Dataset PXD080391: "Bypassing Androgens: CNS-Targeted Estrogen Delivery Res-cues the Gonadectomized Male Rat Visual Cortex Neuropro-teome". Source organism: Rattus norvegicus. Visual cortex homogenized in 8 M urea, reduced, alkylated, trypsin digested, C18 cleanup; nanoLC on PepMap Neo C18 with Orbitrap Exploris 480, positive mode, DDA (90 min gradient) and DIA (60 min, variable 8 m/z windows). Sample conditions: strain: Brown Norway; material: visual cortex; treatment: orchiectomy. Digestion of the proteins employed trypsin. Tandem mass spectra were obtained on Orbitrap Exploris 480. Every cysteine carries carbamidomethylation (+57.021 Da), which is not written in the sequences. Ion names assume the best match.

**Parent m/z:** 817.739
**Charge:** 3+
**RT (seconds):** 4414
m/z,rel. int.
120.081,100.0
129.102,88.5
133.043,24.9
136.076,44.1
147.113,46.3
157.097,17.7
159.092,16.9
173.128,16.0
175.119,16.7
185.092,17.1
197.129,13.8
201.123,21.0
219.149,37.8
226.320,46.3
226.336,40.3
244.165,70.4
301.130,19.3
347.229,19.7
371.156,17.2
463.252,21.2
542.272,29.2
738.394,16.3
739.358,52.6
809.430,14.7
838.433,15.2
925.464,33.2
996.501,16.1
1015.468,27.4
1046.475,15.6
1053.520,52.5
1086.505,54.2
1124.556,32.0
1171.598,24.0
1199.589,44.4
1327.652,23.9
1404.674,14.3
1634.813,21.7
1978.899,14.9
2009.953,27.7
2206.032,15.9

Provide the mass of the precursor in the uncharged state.
That works out to 2450.195 Da: (m/z − 1.00728) × 3.

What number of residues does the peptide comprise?
24 residues long.

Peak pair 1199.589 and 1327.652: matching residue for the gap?
It works out to 128.063, which fits glutamine (Q) (residue mass 128.059).

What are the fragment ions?
147.113 = y1, 463.252 = y5, 739.358 = y7, 838.433 = y8, 925.464 = y9, 996.501 = y10, 1053.520 = y11, 1124.556 = y12, 201.123 = b2, 1015.468 = b9, 1086.505 = b10, 1199.589 = b11, 1327.652 = b12, 129.102 = y1-18, 173.128 = a2, 1171.598 = a11, 120.081 = imm. F

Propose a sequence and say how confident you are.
{"LSELDDRADALQAGASVFESSAAK": "very high"}

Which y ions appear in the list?
y1, y5, y7, y8, y9, y10, y11 and y12.

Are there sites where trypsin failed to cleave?
Number missed: 1, directly after R7.

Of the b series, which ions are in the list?
b2, b9, b10, b11 and b12.